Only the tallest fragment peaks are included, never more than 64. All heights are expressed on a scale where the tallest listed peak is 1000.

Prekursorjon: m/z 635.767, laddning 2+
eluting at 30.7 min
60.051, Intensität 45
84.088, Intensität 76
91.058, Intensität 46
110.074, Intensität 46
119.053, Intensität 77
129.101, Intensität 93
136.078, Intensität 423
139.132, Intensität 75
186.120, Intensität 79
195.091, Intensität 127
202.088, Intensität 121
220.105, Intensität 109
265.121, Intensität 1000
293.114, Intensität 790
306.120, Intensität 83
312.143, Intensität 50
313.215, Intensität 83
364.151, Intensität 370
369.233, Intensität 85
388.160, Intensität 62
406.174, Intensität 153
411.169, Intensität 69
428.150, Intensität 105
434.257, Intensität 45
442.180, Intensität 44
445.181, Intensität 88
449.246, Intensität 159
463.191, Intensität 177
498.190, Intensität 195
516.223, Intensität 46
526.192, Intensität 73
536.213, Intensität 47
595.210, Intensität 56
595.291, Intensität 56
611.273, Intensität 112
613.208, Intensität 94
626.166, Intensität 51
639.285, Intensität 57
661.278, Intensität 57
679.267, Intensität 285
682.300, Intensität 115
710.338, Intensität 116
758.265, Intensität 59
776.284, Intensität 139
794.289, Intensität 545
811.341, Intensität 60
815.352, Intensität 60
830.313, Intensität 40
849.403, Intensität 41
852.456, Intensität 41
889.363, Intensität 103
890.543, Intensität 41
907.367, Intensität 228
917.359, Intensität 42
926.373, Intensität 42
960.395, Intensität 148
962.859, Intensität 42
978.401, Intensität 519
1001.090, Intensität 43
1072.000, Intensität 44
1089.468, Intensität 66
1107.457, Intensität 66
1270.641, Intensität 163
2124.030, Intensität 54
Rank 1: YEAIDSEGHSY (99%)
Mods: none
Calculated monoisotopic mass: 1269.5150 Da
Matched intensity: 62%
Bonds covered: 8 of 10
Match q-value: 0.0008
Protein's organism: Homo sapiens
Stretches of unproven order: S6-E7, H9-S10
Peak identities:
406.17 y(3)
463.19 y(4)
679.27 y(6)
794.29 y(7)
907.37 y(8)
978.40 y(9)
1107.46 y(10)
293.11 b(2)
364.15 b(3)
1089.47 b(10)
388.16 y(3)-H2O
445.18 y(4)-H2O
776.28 y(7)-H2O
889.36 y(8)-H2O
960.40 y(9)-H2O
661.28 b(6)-H2O
536.21 b(10)-H2O²⁺
265.12 a(2)
110.07 imm H
136.08 imm Y

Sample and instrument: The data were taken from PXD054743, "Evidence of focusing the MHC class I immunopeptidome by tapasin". The sample originates from Homo sapiens. Experimental condition: strain: LCL 721.220; material: B-lymphoblast cell line; genotype: HLA-B*44:02 with tapasin; extract: MHC class I immunoaffinity purified peptides, acid eluted; fraction: 8. These peptides were analyzed without prior protease digestion. Tandem mass spectra were obtained on TripleTOF 5600.